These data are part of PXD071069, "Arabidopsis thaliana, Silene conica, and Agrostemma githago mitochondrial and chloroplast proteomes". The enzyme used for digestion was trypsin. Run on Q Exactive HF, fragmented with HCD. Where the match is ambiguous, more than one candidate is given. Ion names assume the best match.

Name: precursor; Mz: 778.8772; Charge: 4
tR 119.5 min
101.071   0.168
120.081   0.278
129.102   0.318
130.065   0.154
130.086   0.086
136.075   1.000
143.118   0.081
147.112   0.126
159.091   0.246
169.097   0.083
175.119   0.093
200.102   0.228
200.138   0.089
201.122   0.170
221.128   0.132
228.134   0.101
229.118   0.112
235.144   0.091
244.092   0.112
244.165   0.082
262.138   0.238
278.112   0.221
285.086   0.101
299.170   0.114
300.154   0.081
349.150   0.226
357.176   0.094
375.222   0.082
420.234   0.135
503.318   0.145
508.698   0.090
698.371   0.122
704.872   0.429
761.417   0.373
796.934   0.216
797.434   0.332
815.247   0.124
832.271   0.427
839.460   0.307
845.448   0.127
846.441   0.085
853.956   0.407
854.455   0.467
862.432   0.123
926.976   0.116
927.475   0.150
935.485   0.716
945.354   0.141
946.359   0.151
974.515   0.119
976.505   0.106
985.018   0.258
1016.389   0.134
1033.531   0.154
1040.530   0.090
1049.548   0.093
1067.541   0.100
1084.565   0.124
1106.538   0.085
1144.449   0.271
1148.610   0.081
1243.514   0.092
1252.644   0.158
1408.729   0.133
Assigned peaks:
147.112	y1 +K
262.138	y2 +D
375.222	y3 +L
503.318	y4 +K
1252.644	y10
1408.729	y12 +GV
704.872	y12++
761.417	y13++ +L
796.934	y14++ +A
853.956	y15++ +N
935.485	y16++ +Y
985.018	y17++ +V
1084.565	y19++ +AQ
832.271	b7
945.354	b8 +L
1016.389	b9 +A
1144.449	b10 +Q
1243.514	b11 +V
129.102	y1-H2O
130.086	y1-NH3
926.976	y16-NH3++
976.505	y17-NH3++
1040.530	y18-NH3++
815.247	b7-NH3
200.102	int(AQ)
200.138	int(QV-CO)
201.122	int(DL-CO)
228.134	int(QV)
229.118	int(DL)
244.092	int(DQ)
278.112	int(YN)
299.170	int(AQV)
300.154	int(DLA)
349.150	int(YNA)
357.176	int(QDL)
101.071	Imm-Q
136.075	Imm-Y
159.091	Imm-W
797.434	y14++ M+1
854.455	y15++ M+1
927.475	y16-NH3++ M+1
946.359	b8 M+1
Interpretation: WDGDDQDLAQVYNALGVSYVREDKLDK
Reliability: firm
Mods: none
Molecular formula: C136H206N36O48
Precursor mass error: +0.4 ppm
Matched intensity: 78%
Cleavages seen: 14 of 26
Order not shown by the fragments: W1-D7, G16-V17, S18-D23